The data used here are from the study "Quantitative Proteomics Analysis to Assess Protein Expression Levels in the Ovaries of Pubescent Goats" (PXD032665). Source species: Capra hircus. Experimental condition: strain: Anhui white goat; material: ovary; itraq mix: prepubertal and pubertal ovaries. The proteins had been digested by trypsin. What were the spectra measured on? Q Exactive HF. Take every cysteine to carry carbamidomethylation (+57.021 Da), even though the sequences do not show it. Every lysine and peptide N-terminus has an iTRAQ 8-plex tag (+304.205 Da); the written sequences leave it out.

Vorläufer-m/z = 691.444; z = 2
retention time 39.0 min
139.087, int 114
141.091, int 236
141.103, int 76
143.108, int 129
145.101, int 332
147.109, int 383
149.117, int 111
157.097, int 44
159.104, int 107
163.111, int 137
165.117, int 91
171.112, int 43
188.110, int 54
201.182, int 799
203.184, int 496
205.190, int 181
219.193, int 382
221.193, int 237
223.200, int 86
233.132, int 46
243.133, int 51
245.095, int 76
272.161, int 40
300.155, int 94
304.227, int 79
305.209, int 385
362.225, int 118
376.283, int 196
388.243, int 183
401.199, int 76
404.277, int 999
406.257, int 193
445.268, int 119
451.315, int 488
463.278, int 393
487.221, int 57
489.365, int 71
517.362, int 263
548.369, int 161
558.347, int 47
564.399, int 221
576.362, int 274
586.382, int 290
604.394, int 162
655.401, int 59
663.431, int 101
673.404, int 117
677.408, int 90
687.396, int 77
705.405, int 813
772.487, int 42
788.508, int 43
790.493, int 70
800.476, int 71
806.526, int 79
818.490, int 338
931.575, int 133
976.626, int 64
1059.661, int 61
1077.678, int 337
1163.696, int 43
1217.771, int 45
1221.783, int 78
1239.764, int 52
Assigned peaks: {"300.16": "internal GIE", "305.21": "intact tag", "406.26": "b1", "445.27": "b2-H2O", "451.32": "y1", "463.28": "b2", "548.37": "a3", "558.35": "b3-H2O", "564.40": "y2", "576.36": "b3", "677.41": "a4", "687.40": "b4-H2O", "705.41": "b4", "788.51": "y4-H2O", "790.49": "a5", "800.48": "b5-H2O", "806.53": "y4", "818.49": "b5", "931.58": "b6", "976.63": "y6"}
Candidate: TGIEIIK [98%]
Modifications: only the fixed ones
Formula: C49[13C]14H112N14[15N]2O17
Bonds covered: 6 of 6
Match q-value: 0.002
Measured neutral mass: 1380.873 Da